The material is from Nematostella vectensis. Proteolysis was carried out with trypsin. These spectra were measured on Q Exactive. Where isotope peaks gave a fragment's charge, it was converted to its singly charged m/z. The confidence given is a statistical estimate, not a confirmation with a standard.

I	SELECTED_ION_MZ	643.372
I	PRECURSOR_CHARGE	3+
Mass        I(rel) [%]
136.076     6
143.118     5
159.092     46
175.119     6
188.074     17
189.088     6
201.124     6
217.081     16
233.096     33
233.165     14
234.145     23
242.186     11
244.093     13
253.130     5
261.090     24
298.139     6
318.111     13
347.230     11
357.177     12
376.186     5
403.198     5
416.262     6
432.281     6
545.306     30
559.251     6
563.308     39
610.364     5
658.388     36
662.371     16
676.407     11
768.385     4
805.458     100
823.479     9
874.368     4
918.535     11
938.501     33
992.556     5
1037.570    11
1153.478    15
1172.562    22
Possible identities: {"LGPQTILTWIFLEQLR": "high, 90%"}
Chemical formula: C92H146N22O23
Monoisotopic mass: 1927.0931 Da
Matched intensity: 38%
Cleavages seen: 6 of 15
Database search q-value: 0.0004
From protein: Mitochondrial dicarboxylate carrier (NEMVEDRAFT_v1g189804, A7SH35)
Protein positions: 276-291
Protein's organism: Nematostella vectensis
Neutral mass: 1927.094 Da
Peak annotations: 143.12 (a2), 159.09 (imm(W)), 175.12 (y1), 416.26 (y3), 545.31 (y4), 658.39 (y5), 805.46 (y6), 918.54 (y7), 992.56 (b9-H2O)